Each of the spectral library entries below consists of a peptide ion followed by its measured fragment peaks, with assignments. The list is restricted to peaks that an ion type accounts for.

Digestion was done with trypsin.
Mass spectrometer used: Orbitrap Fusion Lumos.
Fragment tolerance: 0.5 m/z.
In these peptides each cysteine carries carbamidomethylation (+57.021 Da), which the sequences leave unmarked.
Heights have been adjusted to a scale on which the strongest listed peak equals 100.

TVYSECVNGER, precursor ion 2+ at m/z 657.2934
173.21; 19 <a2>
201.20; 10 <b2>
361.26; 3 <y3>
364.24; 2 <b3>
475.32; 10 <y4>
574.40; 7 <y5>
734.40; 21 <y6>
845.45; 2 <y7-H2O>
863.45; 22 <y7>
932.45; 4 <y8-H2O>
950.45; 53 <y8>
1095.56; 3 <y9-H2O>
1096.54; 11 <y9-NH3>
1113.52; 100 <y9>
Est. probability: 99%